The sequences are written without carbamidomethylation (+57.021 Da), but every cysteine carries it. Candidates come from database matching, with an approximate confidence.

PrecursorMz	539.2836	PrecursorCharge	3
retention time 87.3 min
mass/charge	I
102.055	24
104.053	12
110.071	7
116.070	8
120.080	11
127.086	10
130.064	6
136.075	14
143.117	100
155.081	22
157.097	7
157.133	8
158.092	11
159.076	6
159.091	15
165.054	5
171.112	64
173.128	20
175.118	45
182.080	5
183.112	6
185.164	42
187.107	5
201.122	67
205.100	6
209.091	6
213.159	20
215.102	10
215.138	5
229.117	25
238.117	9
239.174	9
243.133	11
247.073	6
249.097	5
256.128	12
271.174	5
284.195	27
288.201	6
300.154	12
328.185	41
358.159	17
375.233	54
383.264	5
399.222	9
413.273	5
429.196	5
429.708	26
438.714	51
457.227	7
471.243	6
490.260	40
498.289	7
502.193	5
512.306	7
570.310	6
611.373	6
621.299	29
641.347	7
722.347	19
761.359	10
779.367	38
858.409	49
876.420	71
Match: AVLVDLEPGTMDSIR
Confidence: very strong
Calculated monoisotopic mass: 1614.8287 Da | Precursor mass error: +0.2 ppm | Bonds covered: 13 of 14 | Observed mass: 1614.829 Da
Assignments: {"143.117": "a2", "876.420": "y8", "201.122": "internal-SI", "171.112": "b2", "375.233": "y3", "438.714": "y8^2", "858.409": "y8-H2O", "175.118": "y1", "185.164": "internal-VL-CO", "328.185": "internal-LVD", "490.260": "y4", "779.367": "y7", "621.299": "y5", "284.195": "b3", "429.708": "y8-H2O^2", "229.117": "internal-DL", "102.055": "imm E", "155.081": "internal-PG", "213.159": "internal-VL", "173.128": "internal-SI-CO", "722.347": "y6", "358.159": "internal-DLE", "256.128": "internal-PGT", "104.053": "imm M", "158.092": "y1-NH3", "243.133": "internal-LE", "127.086": "internal-PG-CO", "761.359": "y7-H2O", "215.102": "internal-VD", "238.117": "internal-PGT-H2O", "498.289": "b5", "457.227": "internal-VDLE", "159.076": "internal-GT", "247.073": "internal-MD", "288.201": "y2", "183.112": "internal-SI-H2O", "611.373": "b6", "215.138": "internal-LE-CO", "271.174": "y2-NH3", "502.193": "internal-PGTMD", "383.264": "b4", "187.107": "internal-VD-CO"}

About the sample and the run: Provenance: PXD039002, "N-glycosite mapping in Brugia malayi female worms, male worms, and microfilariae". Organism(s): Brugia malayi. Recorded for this sample: material: microfilariae; time: microfilariae; treatment: PNGase F deglycosylation in 18O water; extract: total tryptic peptides (no enrichment). The proteins had been digested by trypsin. Acquisition: HCD on Q Exactive.